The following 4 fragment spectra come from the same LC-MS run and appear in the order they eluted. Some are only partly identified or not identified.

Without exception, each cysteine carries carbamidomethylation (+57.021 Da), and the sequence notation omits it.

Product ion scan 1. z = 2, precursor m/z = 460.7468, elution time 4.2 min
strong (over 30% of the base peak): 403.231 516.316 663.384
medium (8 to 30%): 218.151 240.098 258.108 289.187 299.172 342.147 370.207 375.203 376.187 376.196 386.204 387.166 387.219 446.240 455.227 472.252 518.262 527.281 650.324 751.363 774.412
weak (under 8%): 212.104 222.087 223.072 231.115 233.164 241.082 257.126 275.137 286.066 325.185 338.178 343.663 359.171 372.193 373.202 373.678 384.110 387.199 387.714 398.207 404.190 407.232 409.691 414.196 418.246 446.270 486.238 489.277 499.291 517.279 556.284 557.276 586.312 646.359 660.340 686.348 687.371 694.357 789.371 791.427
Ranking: no peptide assigned

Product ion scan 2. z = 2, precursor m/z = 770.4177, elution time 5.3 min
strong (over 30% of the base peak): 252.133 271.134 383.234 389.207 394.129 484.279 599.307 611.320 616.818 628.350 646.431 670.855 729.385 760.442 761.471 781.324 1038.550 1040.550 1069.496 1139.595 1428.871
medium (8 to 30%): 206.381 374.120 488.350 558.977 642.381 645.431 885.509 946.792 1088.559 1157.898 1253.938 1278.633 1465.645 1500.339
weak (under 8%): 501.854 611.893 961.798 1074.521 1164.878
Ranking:
1. ISSITYDDGKTIVK	0.90
Mods: none
Formula: C68H114N16O24
Theoretical neutral mass: 1538.8192 Da
From protein: Ig domain protein (Cthe_2348, A3DHX1)
Annotated peaks:
383.234	b4-H2O
484.279	b5-H2O
645.431	y6
760.442	y7
1038.550	y9
1139.595	y10

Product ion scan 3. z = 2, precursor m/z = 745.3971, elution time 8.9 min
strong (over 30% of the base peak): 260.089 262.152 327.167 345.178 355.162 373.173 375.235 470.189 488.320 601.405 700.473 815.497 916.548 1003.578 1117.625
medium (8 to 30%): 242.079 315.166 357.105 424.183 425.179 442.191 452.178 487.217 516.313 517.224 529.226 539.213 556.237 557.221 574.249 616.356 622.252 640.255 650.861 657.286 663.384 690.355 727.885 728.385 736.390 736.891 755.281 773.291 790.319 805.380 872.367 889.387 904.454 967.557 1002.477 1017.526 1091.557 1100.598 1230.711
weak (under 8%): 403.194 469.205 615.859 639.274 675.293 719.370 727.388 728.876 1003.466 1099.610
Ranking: no confident match
Part of the spectrum fits: NGSINSTDVLLLSR, charge 2, m/z 744.90; its peaks: y2 262.152, y3 375.235, y4 488.320, y5 601.405, y6 700.473, y7 815.497, y8 916.548, y9 1003.578, y10 1117.625, y11 1230.711

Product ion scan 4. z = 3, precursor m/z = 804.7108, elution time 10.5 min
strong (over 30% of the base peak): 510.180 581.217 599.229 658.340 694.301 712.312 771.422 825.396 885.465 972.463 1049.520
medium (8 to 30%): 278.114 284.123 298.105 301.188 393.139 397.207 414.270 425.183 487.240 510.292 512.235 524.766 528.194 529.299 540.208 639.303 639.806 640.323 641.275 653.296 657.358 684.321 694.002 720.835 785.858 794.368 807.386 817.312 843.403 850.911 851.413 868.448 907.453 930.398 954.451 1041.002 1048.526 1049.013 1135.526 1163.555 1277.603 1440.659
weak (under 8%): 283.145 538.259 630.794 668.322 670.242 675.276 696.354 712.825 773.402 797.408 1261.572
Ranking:
1. EADPDALLFYNDYNIEDLGPK	0.99
Mods: none
Formula: C109H158N24O38
Theoretical neutral mass: 2411.1169 Da
From protein: Endo-1,4-beta-xylanase Z (xynZ, P10478)
Annotated peaks:
278.114	YN internal
284.123	ADP internal
298.105	b3-H2O
301.188	y3
393.139	YND internal
397.207	PDAL internal
414.270	y4
425.183	FYN internal
510.180	b5-H2O
510.292	PDALL internal
524.766	y9^2
528.194	b5
529.299	y5
540.208	FYND internal
581.217	b6-H2O
599.229	b6
630.794	y11-NH3^2
639.303	y11^2
639.806	y11^2 iso1
640.323	y6-H2O
657.358	PDALLF internal
658.340	y6
684.321	a7
694.301	b7-H2O
712.312	b7
720.835	y12^2
771.422	y7
785.858	y13-NH3^2
794.368	y13^2
797.408	a8
807.386	b8-H2O
825.396	b8
850.911	y14^2
851.413	y14^2 iso1
868.448	y8-NH3
885.465	y8
907.453	y15^2
954.451	b9-H2O
972.463	b9
1048.526	y9
1049.013	y18^2
1135.526	b10
1163.555	y10
1277.603	y11
1440.659	y12

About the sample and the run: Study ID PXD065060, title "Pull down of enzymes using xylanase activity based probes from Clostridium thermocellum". The sample analysed here came from Acetivibrio thermocellus DSM 2360. Cleaved with trypsin. Instrument of acquisition: timsTOF HT.